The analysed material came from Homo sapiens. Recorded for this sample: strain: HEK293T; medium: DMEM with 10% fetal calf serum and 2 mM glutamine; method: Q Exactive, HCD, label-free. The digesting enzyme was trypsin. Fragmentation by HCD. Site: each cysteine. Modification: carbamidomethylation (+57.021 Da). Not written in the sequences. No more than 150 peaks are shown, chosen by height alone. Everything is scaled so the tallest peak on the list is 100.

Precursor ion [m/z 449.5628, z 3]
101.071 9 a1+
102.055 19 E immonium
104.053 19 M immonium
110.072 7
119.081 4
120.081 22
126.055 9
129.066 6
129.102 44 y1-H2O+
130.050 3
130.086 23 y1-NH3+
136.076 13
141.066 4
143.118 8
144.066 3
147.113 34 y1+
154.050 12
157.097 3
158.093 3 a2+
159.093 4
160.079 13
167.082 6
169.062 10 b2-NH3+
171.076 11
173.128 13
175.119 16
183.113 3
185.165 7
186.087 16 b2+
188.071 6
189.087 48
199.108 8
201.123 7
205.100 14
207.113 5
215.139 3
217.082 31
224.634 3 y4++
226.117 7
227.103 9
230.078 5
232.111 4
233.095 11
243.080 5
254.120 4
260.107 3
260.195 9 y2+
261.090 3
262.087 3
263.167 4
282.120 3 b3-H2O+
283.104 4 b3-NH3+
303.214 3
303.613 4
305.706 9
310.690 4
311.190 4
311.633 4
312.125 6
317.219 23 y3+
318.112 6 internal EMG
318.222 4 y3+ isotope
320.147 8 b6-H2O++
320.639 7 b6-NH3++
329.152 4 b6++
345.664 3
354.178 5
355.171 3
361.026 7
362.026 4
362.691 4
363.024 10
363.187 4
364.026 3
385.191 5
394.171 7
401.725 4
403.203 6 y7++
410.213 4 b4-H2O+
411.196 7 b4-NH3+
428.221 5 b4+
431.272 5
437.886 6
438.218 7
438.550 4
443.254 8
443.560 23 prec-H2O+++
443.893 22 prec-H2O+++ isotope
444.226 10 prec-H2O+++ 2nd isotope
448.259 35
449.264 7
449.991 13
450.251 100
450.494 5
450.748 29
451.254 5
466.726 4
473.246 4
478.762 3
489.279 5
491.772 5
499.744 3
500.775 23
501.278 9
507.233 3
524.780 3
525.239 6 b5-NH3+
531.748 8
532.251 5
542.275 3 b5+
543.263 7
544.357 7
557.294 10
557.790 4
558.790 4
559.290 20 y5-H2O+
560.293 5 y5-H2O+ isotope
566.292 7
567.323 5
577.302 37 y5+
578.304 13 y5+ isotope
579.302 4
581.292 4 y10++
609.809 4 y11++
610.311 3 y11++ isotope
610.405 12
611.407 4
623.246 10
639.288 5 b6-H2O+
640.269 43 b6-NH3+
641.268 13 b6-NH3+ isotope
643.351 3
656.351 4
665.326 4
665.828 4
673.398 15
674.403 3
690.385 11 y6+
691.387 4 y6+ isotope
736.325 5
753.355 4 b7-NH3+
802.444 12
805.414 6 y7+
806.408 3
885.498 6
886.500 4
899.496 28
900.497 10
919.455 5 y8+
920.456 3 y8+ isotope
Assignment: QGNKNDLEMGIK
Probability: 0.99
Could also be: none
Theoretical neutral mass: 1345.6660 Da; Precursor error: +0.4 ppm; Intensity explained: 36%; From protein: Target of EGR1 protein 1 (TOE1, Q96GM8); Species: Homo sapiens; Measured neutral mass: 1345.667 Da; Stretches of unproven order: N3-K4